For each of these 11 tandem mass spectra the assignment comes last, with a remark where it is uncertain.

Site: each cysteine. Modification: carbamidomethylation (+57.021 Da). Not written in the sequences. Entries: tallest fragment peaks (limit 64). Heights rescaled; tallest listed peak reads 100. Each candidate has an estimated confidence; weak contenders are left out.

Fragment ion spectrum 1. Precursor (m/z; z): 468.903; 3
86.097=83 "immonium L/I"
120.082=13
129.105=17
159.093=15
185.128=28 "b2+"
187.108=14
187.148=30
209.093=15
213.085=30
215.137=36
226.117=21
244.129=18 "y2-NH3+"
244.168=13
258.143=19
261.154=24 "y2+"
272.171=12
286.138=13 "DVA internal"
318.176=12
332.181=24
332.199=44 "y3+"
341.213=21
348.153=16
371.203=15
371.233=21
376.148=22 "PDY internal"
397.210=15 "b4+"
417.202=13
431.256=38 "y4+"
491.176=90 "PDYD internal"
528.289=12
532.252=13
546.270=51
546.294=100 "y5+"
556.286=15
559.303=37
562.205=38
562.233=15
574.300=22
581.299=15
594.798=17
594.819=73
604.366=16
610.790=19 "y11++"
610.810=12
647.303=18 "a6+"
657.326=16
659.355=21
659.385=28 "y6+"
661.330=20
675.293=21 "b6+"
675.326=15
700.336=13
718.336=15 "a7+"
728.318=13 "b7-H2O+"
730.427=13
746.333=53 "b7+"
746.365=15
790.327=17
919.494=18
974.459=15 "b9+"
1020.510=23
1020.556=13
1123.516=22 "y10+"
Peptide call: LAPDYDALDVANK (confident, 99%)
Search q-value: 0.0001 | Taxon: Homo sapiens | Order not shown by the fragments: L1-A2, Y5-D6, N12-K13

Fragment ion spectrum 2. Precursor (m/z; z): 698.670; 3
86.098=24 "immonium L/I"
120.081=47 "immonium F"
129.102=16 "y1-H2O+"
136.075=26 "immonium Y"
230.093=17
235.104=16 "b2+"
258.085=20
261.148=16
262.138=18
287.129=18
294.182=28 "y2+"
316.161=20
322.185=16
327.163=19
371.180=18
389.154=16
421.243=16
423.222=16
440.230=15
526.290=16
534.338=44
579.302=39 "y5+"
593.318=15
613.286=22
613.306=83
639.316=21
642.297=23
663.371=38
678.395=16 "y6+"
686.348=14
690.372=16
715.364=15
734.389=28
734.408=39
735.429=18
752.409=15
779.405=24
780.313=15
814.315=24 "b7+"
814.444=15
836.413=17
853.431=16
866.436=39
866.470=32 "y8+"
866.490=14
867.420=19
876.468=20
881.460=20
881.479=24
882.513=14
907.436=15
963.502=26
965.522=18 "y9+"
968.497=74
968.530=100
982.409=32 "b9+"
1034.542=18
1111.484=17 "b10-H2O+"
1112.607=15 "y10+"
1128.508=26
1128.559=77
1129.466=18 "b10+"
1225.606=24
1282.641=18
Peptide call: YADDTFTPAFVSTVGIDFK (fairly confident, 90%)
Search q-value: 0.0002 | Taxon: Homo sapiens | Order not shown by the fragments: Y1-A2, D3-T7, P8-A9, S12-T13, G15-D17, F18-K19

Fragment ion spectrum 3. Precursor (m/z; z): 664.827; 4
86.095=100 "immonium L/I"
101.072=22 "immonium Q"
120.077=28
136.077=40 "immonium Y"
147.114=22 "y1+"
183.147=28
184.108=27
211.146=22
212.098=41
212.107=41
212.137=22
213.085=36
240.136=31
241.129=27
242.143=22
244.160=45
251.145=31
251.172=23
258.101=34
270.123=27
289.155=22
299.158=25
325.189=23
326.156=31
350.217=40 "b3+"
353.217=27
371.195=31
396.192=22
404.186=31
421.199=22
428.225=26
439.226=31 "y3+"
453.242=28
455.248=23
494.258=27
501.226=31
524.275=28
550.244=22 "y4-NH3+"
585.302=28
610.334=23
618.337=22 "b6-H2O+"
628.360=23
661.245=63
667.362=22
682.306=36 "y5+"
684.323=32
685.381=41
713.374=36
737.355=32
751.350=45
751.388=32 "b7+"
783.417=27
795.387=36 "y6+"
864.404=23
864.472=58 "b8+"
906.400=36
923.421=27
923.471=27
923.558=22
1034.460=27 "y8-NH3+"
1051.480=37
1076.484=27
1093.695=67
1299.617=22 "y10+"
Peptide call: IHVQGTDLPDPIATFQQLDQEYK (fairly confident, 90%)
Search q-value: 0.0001 | Taxon: Homo sapiens | Order not shown by the fragments: I1-V3, Q4-D7, P9-A13, T14-Q17, D19-Q20, E21-Y22

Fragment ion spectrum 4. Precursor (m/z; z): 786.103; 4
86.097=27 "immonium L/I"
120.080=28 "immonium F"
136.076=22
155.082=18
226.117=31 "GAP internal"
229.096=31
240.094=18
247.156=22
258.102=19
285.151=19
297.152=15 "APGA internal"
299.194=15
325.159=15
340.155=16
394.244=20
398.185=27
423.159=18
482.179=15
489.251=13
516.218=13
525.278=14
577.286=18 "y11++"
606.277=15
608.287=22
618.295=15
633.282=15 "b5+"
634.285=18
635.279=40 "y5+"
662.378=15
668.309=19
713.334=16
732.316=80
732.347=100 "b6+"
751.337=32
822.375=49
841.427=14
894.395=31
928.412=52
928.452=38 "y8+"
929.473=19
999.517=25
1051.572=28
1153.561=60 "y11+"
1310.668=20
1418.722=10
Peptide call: FNLEEVLQEWEAEQDGAPGAPVPMEEAR (tentative, 60%)

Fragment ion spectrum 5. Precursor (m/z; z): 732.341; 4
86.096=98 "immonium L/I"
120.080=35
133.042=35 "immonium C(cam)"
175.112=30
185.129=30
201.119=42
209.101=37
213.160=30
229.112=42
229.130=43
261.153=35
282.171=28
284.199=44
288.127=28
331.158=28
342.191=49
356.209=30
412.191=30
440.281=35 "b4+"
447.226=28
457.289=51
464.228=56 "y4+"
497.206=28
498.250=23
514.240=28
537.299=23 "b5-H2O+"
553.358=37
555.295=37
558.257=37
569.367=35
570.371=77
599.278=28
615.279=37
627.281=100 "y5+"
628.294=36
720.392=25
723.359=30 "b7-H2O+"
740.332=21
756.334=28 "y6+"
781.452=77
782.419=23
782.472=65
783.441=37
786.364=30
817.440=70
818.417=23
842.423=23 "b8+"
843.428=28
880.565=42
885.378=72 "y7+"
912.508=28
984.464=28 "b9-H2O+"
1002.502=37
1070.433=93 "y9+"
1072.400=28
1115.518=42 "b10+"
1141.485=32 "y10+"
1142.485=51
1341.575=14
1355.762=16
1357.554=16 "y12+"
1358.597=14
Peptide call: QVVIDGETCLLDILDTAGQEEYSAMR (fairly confident, 90%)
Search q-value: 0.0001 | Order not shown by the fragments: Q1-I4, D5-T8, C9-L10, L11-L14, D15-T16, G18-Q19, S23-R26

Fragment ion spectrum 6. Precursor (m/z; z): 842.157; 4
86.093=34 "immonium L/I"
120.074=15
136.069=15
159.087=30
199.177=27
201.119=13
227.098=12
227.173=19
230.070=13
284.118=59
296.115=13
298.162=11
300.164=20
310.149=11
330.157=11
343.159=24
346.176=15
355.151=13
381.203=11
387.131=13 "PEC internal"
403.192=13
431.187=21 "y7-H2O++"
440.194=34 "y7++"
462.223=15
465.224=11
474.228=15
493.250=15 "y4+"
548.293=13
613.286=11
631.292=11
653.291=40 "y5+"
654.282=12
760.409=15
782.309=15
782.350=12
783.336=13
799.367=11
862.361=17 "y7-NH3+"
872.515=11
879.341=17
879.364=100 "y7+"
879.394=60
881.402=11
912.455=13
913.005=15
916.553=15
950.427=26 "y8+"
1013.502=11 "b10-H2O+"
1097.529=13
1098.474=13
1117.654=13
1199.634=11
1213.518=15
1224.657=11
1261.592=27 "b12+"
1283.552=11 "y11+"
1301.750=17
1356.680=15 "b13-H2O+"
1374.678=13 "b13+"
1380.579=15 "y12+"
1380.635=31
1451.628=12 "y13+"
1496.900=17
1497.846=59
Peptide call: FSLEALTGPDTELWLIQAPADFAPECFNGR (fairly confident, 90%)
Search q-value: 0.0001 | Taxon: Homo sapiens | Order not shown by the fragments: F1-E12, W14-Q17, A20-F22, P24-E25, F27-R30

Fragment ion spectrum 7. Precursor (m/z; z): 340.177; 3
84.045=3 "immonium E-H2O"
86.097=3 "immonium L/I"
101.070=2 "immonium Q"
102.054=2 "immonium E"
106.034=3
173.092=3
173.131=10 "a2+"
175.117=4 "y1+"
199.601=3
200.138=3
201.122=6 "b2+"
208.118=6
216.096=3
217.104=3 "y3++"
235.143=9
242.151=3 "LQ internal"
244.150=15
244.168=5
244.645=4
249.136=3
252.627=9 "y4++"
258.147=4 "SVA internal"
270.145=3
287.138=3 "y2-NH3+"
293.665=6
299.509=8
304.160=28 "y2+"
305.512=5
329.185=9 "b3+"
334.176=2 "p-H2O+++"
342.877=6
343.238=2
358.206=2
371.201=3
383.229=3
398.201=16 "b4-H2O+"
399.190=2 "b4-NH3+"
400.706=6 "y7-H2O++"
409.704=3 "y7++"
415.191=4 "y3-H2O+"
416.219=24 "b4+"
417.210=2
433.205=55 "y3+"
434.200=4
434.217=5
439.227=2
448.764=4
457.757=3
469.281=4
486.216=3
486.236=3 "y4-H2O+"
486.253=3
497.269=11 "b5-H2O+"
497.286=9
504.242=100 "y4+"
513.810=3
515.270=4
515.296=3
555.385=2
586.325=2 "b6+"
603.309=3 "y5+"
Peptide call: SLQSVAEER (confident, 99%)
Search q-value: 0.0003 | Taxon: Homo sapiens | Order not shown by the fragments: S1-L2

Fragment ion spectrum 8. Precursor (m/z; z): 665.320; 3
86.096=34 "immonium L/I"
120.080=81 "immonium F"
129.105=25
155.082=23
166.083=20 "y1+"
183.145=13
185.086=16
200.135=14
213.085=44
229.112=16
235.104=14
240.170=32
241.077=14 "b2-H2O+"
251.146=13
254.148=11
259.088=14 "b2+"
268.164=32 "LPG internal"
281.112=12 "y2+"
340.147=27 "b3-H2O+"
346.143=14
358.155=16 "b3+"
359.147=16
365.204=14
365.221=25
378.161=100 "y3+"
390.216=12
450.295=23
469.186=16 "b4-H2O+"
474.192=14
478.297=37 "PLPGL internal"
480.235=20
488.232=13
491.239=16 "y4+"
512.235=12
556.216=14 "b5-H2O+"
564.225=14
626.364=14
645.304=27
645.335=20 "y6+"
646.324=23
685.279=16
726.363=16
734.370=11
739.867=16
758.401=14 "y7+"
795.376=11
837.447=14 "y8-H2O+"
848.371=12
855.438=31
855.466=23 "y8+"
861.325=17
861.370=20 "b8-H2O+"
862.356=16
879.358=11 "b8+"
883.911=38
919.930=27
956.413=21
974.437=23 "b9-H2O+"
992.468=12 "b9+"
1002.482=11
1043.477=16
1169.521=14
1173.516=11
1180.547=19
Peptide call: EEVESFASLFPLPGLPDF (confident, 99%)
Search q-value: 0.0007 | Taxon: Homo sapiens | Order not shown by the fragments: E4-S8, P13-G14

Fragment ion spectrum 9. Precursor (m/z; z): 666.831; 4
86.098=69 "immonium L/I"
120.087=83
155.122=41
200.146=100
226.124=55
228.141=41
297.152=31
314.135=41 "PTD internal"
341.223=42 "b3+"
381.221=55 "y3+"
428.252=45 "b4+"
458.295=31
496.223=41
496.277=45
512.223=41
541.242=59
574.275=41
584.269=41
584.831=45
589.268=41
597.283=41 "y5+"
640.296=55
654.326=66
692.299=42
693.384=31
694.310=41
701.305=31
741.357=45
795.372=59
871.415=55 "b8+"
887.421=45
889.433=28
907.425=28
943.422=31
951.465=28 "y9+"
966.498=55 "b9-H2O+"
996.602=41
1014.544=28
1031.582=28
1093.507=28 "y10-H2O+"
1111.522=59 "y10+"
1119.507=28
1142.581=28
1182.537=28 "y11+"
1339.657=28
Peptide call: NILSNVDDILAATAAACGVTPTDFSK (fairly confident, 90%)
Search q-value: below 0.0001 | Taxon: Homo sapiens | Order not shown by the fragments: N1-L3, N5-D8, I9-A15, G18-P21, T22-D23, F24-K26

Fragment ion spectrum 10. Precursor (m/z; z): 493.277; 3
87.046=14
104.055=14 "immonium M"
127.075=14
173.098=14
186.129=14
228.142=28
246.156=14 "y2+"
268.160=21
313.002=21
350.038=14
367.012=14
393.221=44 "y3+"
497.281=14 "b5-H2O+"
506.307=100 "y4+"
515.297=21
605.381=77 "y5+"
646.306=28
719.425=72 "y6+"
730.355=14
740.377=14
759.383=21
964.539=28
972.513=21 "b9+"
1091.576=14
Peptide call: ATLTQMLNVIFAR (fairly confident, 90%)
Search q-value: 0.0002 | Taxon: Homo sapiens | Order not shown by the fragments: A1-L7, A12-R13

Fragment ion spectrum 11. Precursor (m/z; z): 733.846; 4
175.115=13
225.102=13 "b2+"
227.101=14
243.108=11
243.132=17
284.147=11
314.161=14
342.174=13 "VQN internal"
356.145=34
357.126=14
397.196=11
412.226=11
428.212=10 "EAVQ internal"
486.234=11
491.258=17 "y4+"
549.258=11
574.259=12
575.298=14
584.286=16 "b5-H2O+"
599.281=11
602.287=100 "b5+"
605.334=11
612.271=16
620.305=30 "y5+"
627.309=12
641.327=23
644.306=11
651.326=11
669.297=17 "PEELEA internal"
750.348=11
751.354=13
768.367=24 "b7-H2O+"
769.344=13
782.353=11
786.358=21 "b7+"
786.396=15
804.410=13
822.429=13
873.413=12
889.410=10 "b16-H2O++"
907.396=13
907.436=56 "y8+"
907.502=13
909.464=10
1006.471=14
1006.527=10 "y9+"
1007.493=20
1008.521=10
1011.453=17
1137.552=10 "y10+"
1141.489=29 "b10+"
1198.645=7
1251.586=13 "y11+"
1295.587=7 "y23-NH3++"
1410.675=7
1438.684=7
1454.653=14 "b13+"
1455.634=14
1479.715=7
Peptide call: HSTIYPSPEELEAVQNMVSTVECALK (fairly confident, 90%)
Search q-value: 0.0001 | Taxon: Homo sapiens | Order not shown by the fragments: H1-S2, T3-Y5, P6-S7, P8-E10, L11-A13, V14-Q15, S19-V21, C23-K26

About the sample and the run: The biological source of the sample is Homo sapiens. One-shot shotgun proteome profiling of a human induced pluripotent stem cell line without prefractionation, using a long monolithic silica C18 capillary column and a long gradient. Measurements were made in triplicate to build a customised protein database. Cleaved with trypsin. The mass spectrometer was TripleTOF 5600.